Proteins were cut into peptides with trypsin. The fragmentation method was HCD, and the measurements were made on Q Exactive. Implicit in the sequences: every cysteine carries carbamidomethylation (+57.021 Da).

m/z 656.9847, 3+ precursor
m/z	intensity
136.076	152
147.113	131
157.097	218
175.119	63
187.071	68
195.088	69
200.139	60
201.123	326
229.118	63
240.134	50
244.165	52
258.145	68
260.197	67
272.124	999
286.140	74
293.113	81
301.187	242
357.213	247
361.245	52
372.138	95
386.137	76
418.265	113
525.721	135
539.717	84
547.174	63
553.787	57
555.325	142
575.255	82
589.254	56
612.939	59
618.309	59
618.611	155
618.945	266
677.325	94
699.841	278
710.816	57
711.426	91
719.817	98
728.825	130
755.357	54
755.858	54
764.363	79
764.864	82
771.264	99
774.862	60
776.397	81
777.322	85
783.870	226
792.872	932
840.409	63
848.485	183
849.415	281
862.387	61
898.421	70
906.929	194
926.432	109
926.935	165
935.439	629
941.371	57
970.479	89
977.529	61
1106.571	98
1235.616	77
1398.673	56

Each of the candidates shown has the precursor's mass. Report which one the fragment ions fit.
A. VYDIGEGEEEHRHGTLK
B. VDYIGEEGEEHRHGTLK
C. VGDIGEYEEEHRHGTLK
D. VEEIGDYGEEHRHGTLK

VGDIGEYEEEHRHGTLK, listed as C.

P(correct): 99%
Fragment matches: 136.076 immonium Y; 147.113 y1; 157.097 b2; 187.071 int. GE; 195.088 int. HG; 201.123 y4-NH3²⁺; 229.118 int. DI; 260.197 y2; 272.124 b3; 286.140 int. GDI; 293.113 int. EY; 361.245 y3; 418.265 y4; 553.787 y9²⁺; 555.325 y5; 618.309 y10²⁺; 699.841 y11²⁺; 711.426 y6; 755.357 y12-H2O²⁺; 755.858 y12-H2O²⁺ 13C; 764.363 y12²⁺; 764.864 y12²⁺ 13C; 783.870 y13-H2O²⁺; 792.872 y13²⁺; 840.409 y14-H2O²⁺; 848.485 y7; 849.415 y14²⁺; 898.421 y15-NH3²⁺; 906.929 y15²⁺; 926.432 y16-H2O²⁺; 926.935 y16-NH3²⁺; 935.439 y16²⁺; 977.529 y8; 1106.571 y9; 1235.616 y10; 1398.673 y11